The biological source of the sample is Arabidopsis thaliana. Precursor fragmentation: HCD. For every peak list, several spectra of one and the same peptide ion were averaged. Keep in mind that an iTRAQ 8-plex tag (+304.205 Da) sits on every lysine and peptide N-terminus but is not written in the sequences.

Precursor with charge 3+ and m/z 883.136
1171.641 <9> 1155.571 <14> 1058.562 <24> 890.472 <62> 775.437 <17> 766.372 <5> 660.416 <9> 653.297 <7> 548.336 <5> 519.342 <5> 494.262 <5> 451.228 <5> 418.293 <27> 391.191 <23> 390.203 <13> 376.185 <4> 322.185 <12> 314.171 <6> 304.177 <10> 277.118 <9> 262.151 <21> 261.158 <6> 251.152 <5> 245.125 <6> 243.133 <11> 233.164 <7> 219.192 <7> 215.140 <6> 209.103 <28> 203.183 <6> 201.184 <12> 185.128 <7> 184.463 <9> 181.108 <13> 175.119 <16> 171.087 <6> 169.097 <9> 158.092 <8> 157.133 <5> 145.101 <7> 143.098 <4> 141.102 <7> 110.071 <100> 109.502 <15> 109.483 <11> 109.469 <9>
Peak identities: {"y1": 175.119, "y2": 262.151, "y3": 391.191, "y5": 653.297, "y6": 766.372, "y9": 1155.571, "b1": 418.293, "b3": 660.416, "b4": 775.437, "b5": 890.472, "b7": 1058.562, "b8": 1171.641, "y1-NH3": 158.092, "y2-NH3": 245.125, "a2": 519.342, "int PA-CO": 141.102, "int AI-CO": 157.133, "int PA": 169.097, "int HA-CO": 181.108, "int AI": 185.128, "int HA": 209.103, "int EI-CO": 215.140, "int FL-CO": 233.164, "int EI": 243.133, "int IH": 251.152, "int FL": 261.158, "int EF": 277.118, "int AIE": 314.171, "int AIH": 322.185, "int IFD": 376.185, "int IEF": 390.203, "int HAIE": 451.228, "H immonium": 110.071}
Possible peptides:
1. LEIDDPAIHAIEFLIFDESR (confidence 0.99)
PTMs: only the fixed ones; Formula: C114[13C]7H187N28[15N]O37; Monoisotopic mass: 2646.3848 Da; Explained intensity: 83%; Backbone bonds with an ion: 12 of 19; Protein match: Alpha-glucan water dikinase 1, chloroplastic (GWD1, Q9SAC6); Residues: 165-184; Protein's organism: Arabidopsis thaliana